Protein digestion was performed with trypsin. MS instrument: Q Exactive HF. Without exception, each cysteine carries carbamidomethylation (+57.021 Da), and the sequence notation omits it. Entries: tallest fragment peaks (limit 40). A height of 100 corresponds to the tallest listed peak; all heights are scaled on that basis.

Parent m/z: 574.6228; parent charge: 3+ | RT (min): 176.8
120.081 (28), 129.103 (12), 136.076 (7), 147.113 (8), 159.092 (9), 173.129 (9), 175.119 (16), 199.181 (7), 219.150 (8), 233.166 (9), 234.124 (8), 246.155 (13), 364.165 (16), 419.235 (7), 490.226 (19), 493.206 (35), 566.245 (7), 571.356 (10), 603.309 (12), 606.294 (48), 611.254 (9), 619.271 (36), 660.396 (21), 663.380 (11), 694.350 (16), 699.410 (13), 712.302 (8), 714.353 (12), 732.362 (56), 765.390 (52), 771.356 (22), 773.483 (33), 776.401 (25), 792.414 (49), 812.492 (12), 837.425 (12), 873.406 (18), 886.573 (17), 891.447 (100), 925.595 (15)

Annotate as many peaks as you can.
y1-H2O = 129.103, y1 = 147.113, y3 = 364.165, b4 = 490.226, y4 = 493.206, y5 = 606.294, b5 = 619.271, b6-H2O = 714.353, b6 = 732.362, y7 = 776.401, y8-H2O = 873.406

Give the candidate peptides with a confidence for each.
KTEMEIVDGLIEGCK
Assignment confidence: firm, 99%
Other candidates: none

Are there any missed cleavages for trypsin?
1, namely after K1.

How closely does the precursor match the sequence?
The mass error is +5.2 ppm, as the calculated m/z is 574.6198.

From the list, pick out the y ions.
y1, y3, y4, y5 and y7.

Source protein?
Reversion-inducing cysteine-rich protein with Kazal motifs (RECK, O95980, Homo sapiens), residues 237 to 251.